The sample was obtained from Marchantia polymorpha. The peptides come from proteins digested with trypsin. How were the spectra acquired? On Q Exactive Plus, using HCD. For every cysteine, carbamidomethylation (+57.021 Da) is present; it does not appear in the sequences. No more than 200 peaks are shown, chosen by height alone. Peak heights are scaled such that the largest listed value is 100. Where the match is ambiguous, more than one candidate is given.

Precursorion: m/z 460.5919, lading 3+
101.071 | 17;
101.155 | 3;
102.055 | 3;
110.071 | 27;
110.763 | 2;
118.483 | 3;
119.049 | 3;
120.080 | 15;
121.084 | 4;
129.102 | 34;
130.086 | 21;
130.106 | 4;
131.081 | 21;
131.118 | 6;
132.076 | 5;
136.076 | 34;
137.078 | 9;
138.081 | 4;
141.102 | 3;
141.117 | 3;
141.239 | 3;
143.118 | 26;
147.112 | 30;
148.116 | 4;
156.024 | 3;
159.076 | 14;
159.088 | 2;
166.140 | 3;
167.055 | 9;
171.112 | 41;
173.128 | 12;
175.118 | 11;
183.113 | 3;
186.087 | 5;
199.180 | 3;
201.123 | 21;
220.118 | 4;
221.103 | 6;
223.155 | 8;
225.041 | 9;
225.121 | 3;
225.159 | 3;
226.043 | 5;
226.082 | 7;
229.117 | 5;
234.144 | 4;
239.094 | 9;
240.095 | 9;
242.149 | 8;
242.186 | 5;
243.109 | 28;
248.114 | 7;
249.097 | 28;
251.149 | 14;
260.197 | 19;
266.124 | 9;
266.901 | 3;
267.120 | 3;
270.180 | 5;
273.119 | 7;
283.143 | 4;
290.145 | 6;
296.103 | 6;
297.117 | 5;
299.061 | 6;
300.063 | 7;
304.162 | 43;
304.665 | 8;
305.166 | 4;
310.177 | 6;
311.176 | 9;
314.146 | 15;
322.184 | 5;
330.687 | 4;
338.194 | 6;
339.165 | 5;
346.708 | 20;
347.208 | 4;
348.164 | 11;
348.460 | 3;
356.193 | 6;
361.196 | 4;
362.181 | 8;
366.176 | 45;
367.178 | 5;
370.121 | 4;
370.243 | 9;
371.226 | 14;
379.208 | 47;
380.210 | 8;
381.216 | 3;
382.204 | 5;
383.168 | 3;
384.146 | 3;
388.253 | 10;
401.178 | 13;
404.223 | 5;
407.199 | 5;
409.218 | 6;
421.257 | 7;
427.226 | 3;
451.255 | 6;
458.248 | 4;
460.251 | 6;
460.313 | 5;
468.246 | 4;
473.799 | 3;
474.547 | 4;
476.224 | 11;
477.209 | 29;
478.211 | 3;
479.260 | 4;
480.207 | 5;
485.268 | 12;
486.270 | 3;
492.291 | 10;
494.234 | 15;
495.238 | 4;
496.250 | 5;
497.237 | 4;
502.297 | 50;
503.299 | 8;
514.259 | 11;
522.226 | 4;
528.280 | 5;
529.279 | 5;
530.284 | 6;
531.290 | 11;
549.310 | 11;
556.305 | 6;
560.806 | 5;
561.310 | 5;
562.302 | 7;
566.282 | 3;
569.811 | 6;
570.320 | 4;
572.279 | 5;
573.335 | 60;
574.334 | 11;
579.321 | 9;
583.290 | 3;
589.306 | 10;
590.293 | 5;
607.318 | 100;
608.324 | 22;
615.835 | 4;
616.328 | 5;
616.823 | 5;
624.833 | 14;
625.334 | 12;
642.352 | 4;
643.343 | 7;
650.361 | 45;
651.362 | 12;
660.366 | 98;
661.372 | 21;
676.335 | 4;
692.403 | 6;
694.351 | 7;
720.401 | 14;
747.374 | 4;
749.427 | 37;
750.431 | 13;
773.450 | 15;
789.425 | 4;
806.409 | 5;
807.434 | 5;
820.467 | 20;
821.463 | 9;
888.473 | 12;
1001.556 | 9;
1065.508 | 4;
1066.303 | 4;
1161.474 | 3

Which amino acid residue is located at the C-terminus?
Residue: lysine (K).

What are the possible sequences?
IQHLDISANQLK
Confidence in the match: 99%

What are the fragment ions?
y1 at 147.112 | y2 at 260.197 | y3 at 388.253 | y4 at 502.297 | y5 at 573.335 | y6 at 660.366 | y6 2+ at 330.687 | y7 at 773.450 | y8 at 888.473 | y9 at 1001.556 | y10 2+ at 569.811 | y10 3+ at 380.210 | b2 at 242.149 | b3 at 379.208 | b4 at 492.291 | b5 at 607.318 | b5 2+ at 304.162 | b6 at 720.401 | b7 at 807.434 | b7 2+ at 404.223 | y1-H2O at 129.102 | y1-NH3 at 130.086 | y2-H2O at 242.186 | y3-H2O at 370.243 | y3-NH3 at 371.226 | y4-NH3 at 485.268 | y5-NH3 at 556.305 | y6-H2O at 642.352 | y6-NH3 at 643.343 | y10-H2O 2+ at 560.806 | y11-H2O 2+ at 624.833 | b2-NH3 at 225.121 | b3-H2O at 361.196 | b3-NH3 at 362.181 | b5-H2O at 589.306 | b5-NH3 at 590.293 | b7-H2O at 789.425 | a5 at 579.321 | a6 at 692.403 | int. SA-CO at 131.081 | int. SA at 159.076 | int. IS-CO at 173.128 | int. IS-H2O at 183.113 | int. AN at 186.087 | int. IS at 201.123 | int. HL-CO at 223.155 | int. LD at 229.117 | int. NQ at 243.109 | int. HL at 251.149 | int. QH at 266.124 | int. SAN at 273.119 | int. ANQ at 314.146 | int. NQL at 356.193 | int. HLD at 366.176 | int. SANQ at 401.178 | int. ANQL at 427.226 | int. HLDI at 479.260 | int. QHLD at 494.234 | imm(Q) at 101.071 | imm(H) at 110.071 | y1-H2O isotope at 130.106 | y1 isotope at 148.116 | b5 2+ isotope at 304.665 | b5 2+ 2nd isotope at 305.166 | int. HLD isotope at 367.178 | y4-NH3 isotope at 486.270 | int. QHLD isotope at 495.238 | y4 isotope at 503.299 | y10-H2O 2+ isotope at 561.310 | y5 isotope at 574.334 | b5 isotope at 608.324 | y11-H2O 2+ isotope at 625.334 | y6 isotope at 661.372